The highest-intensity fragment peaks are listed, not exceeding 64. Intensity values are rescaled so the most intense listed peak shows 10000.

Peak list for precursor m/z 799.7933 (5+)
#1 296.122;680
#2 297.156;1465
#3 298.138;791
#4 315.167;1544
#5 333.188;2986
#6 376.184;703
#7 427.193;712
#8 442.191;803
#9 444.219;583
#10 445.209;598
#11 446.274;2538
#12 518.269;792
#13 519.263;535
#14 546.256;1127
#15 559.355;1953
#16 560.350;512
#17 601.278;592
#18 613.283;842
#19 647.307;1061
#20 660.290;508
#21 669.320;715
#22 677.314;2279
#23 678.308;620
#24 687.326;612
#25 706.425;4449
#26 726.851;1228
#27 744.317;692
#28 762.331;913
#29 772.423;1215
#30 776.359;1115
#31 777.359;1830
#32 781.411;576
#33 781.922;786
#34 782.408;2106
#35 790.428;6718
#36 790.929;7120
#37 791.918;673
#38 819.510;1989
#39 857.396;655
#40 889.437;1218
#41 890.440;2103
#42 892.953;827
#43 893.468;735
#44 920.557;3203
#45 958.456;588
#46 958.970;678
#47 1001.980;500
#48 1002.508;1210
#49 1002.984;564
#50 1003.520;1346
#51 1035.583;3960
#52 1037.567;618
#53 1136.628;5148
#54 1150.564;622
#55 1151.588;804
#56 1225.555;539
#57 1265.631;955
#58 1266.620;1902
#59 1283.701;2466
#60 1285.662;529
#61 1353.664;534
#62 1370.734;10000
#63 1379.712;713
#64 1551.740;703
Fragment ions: b10^2+ at 613.283, b11^2+ at 677.314, b12^2+ at 726.851, y14-18^2+ at 790.929, y16^2+ at 892.953, y18^2+ at 1001.980, b10 at 1225.555, b13 at 1551.740
Putative IDs:
1. (-17.03)-QHQFDKVEMVQVVPSEQSMDALEQMTGHAETILKK, probability 60%

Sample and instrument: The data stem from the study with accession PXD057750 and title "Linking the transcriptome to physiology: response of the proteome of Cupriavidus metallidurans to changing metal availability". The sample material stems from Cupriavidus metallidurans CH34. Sample conditions: medium: Tris-buffered mineral salt medium with sodium gluconate. Digestion was done with trypsin. The measurements used Orbitrap Exploris 480 as the mass spectrometer and HCD for fragmentation.